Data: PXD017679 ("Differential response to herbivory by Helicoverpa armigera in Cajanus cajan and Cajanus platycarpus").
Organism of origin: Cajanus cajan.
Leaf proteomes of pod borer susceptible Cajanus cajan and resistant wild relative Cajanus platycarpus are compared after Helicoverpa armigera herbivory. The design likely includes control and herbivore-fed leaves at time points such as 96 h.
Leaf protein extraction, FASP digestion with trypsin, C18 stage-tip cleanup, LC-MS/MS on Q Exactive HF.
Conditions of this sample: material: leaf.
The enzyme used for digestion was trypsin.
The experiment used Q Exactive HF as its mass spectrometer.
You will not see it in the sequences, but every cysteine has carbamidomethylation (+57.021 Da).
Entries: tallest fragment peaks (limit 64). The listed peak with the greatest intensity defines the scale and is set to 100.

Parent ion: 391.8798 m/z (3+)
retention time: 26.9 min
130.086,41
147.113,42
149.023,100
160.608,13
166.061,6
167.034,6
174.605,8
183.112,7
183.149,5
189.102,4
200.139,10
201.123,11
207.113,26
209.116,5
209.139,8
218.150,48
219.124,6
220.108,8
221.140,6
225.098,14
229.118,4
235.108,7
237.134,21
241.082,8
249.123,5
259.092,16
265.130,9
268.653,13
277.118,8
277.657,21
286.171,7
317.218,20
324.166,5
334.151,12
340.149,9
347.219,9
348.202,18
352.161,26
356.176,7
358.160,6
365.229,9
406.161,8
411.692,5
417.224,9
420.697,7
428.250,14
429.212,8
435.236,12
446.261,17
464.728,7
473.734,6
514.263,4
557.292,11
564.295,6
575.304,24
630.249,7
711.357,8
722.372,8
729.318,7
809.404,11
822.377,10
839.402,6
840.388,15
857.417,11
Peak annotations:
- 147.113: y1
- 218.150: y2
- 317.218: y3
- 446.261: y4
- 575.304: y5
- 722.372: y6
- 809.404: y7
- 473.734: y8²⁺
- 365.229: b3
- 857.417: b7
- 429.212: b7²⁺
- 514.263: b9²⁺
- 130.086: y1-NH3
- 200.139: y2-H2O
- 201.123: y2-NH3
- 428.250: y4-H2O
- 557.292: y5-H2O
- 464.728: y8-H2O²⁺
- 347.219: b3-H2O
- 348.202: b3-NH3
- 174.605: b3-NH3²⁺
- 435.236: b4-NH3
- 356.176: b6-NH3²⁺
- 839.402: b7-H2O
- 840.388: b7-NH3
- 420.697: b7-NH3²⁺
- 207.113: int(SF-CO)
- 209.139: int(VH-CO)
- 225.098: int(HS)
- 229.118: int(EV)
- 235.108: int(SF)
- 237.134: int(VH)
- 241.082: int(EE-H2O)
- 249.123: int(FE-CO)
- 259.092: int(EE)
- 277.118: int(FE)
- 324.166: int(VHS)
- 340.149: int(EEV-H2O)
- 358.160: int(EEV)
- 406.161: int(FEE)
Candidates, best first:
  KVHSFEEVAK	0.99
Monoisotopic mass: 1172.6190 Da | Cleavages seen: 8 of 9 | Protein: Cytochrome b5 isoform 1 (KK1_033621, A0A151RQQ6)